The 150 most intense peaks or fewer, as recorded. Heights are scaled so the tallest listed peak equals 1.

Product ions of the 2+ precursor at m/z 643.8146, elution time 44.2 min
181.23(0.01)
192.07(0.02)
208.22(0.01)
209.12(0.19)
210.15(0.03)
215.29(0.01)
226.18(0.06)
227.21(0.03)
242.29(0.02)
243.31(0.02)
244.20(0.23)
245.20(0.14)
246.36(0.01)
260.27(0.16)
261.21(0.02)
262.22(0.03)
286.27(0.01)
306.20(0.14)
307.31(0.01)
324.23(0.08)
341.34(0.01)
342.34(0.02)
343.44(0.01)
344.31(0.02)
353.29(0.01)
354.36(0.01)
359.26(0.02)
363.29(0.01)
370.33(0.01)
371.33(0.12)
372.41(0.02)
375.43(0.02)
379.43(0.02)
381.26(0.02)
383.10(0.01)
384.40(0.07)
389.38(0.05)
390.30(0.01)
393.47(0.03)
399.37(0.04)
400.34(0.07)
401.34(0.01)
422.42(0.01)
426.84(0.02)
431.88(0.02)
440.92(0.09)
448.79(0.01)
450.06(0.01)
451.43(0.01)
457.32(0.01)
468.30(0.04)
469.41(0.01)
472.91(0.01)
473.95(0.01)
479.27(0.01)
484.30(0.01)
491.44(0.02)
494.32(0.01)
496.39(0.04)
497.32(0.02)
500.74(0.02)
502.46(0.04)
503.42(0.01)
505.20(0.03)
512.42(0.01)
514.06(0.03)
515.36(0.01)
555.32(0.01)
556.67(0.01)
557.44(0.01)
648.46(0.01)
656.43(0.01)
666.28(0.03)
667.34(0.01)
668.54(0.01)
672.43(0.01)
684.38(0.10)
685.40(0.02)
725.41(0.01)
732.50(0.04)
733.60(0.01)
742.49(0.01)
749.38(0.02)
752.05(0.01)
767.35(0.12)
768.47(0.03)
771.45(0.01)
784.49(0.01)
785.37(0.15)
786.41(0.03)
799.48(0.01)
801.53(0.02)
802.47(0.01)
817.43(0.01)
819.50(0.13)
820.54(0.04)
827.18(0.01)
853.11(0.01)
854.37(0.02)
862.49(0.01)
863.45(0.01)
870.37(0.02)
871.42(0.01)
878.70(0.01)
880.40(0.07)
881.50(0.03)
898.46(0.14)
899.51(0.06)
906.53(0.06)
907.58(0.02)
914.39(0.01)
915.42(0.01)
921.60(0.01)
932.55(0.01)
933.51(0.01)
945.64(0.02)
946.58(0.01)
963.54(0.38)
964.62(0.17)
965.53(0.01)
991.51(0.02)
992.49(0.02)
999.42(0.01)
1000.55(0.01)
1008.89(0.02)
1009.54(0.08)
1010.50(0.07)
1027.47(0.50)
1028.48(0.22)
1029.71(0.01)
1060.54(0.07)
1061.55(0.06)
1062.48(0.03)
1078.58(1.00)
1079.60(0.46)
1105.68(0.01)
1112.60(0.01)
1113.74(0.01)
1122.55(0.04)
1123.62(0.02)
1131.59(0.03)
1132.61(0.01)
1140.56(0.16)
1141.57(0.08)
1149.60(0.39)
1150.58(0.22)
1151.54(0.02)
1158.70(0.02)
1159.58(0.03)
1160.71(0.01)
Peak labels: y2 (260.27), y3 (389.38), y4 (502.46), y6 (732.50), y7 (819.50), y8 (906.53), y9 (963.54), y10 (1078.58), y11 (1149.60), b2 (209.12), b3 (324.23), b4 (381.26), b5 (468.30), b7 (684.38), b8 (785.37), b9 (898.46), b10 (1027.47), b11 (1140.56), y2-17 (243.31), y3-18 (371.33), y7-18 (801.53), y9-18 (945.64), y10-18 (1060.54), y11-18 (1131.59), b3-18 (306.20), b7-18 (666.28), b8-18 (767.35), b9-18 (880.40), b9-18^2+ (440.92), b10-18 (1009.54), b11-18 (1122.55), y3-18 M+1 (372.41), y3 M+1 (390.30), b5 M+1 (469.41), y4 M+1 (503.42), b7-18 M+1 (667.34), b7 M+1 (685.40), y6 M+1 (733.60), b8-18 M+1 (768.47), b8 M+1 (786.41), y7 M+1 (820.54), b9-18 M+1 (881.50), b9 M+1 (899.51), y8 M+1 (907.58), y9-18 M+1 (946.58), y9 M+1 (964.62), b10 M+1 (1028.48), y10 M+1 (1079.60), b11-18 M+1 (1123.62), b11 M+1 (1141.57), y11 M+1 (1150.58)
Sequence: HADGSSETIELK, probability 99%
Monoisotopic mass: 1285.6150 Da
Precursor error: -0.3 ppm
Matched intensity: 75%
Bonds covered: 11 of 11
Protein: Aconitate hydratase A (leuC, Q6MJJ3)

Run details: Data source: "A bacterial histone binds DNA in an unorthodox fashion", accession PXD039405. Conditions of this sample: organism: Bdellovibrio bacteriovorus; material: cells; extract: sucrose gradient top fraction (soluble cytosolic proteins); method: LTQ Orbitrap Velos, CID, 120 min stepped gradient. Proteins were digested with trypsin. Fragmentation method: CID. The fragment scans are low resolution (about ±0.5 m/z).